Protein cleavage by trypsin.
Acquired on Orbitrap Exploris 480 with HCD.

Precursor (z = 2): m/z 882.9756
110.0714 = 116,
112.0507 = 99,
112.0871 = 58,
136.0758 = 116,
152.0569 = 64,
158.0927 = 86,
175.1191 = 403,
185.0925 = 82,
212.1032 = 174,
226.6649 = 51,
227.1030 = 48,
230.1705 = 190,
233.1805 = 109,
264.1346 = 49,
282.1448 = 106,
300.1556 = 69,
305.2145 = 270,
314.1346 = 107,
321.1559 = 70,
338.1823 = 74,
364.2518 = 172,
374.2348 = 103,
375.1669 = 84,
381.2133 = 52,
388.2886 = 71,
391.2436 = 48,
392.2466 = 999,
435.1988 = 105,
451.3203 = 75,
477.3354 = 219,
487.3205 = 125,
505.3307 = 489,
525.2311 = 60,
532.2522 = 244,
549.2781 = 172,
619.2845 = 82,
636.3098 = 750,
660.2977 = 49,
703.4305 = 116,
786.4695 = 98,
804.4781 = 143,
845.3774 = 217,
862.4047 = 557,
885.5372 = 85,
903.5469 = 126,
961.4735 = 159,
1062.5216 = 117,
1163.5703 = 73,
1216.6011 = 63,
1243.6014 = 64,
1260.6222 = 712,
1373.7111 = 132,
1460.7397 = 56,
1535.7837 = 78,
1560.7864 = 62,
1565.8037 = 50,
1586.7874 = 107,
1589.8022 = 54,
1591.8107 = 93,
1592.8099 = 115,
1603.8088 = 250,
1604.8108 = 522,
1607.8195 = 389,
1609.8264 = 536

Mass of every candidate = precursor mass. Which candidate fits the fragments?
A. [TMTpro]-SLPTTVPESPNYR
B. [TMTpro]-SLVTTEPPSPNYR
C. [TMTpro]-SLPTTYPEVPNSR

It's A: [TMTpro]-SLPTTVPESPNYR.

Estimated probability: 99%
Peak annotations: 175.1191: y1, 338.1823: y2, 549.2781: y4, 636.3098: y5, 862.4047: y7, 961.4735: y8, 1062.5216: y9, 1163.5703: y10, 1260.6222: y11, 1373.7111: y12, 392.2466: b1, 505.3307: b2, 703.4305: b4, 804.4781: b5, 903.5469: b6, 158.0927: y1-NH3, 321.1559: y2-NH3, 435.1988: y3-NH3, 532.2522: y4-NH3, 619.2845: y5-NH3, 845.3774: y7-NH3, 1243.6014: y11-NH3, 487.3205: b2-H2O, 786.4695: b5-H2O, 885.5372: b6-H2O, 364.2518: a1, 477.3354: a2, 185.0925: int. SP, 212.1032: int. PN, 227.1030: int. PE, 282.1448: int. PTT-H2O, 300.1556: int. PTT, 314.1346: int. PES, 375.1669: int. PNY, 525.2311: int. PESPN, 112.0871: R-NH3 immonium, 136.0758: Y immonium, 305.2145: intact tag